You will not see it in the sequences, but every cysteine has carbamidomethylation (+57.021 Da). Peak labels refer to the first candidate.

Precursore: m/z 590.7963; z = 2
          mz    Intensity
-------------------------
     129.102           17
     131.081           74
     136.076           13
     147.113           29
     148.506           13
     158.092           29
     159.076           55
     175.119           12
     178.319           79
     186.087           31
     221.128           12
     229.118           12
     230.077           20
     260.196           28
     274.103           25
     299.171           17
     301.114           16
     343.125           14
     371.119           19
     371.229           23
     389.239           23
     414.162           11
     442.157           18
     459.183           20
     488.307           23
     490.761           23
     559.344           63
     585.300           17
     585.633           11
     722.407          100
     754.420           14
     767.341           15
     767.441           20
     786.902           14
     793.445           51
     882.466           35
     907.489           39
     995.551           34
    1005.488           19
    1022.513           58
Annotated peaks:
  147.113 y1 +K
  260.196 y2 +L
  389.239 y3 +E
  488.307 y4 +V
  559.344 y5 +A
  722.407 y6 +Y
  793.445 y7 +A
  907.489 y8 +N
  1022.513 y9 +D
  159.076 b2 +SA
  274.103 b3 +D
  459.183 b5 +NA
  129.102 y1-H2O
  371.229 y3-H2O
  1005.488 y9-NH3
  371.119 b4-NH3
  442.157 b5-NH3
  131.081 a2
  158.092 int. NA-CO
  186.087 int. NA
  229.118 int. VE
  230.077 int. DN
  301.114 int. ADN
  136.076 immonium Y
Candidate: SADNAYAVELK (very strong)
Modifications: none
Formula: C51H81N13O19
Calculated mass: 1179.5772 Da
Precursor mass error: +0.7 ppm
Explained intensity: 70%
Bond coverage: 9 of 10
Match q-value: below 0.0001
Neutral mass: 1179.578 Da
Residues the ladder does not order: S1-A2

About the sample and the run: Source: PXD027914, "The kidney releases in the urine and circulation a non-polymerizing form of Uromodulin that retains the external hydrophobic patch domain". The sample: organism: Homo sapiens; method: Orbitrap Fusion Lumos, trypsin digest, EThcD. Enzyme: trypsin. Which fragmentation method? HCD.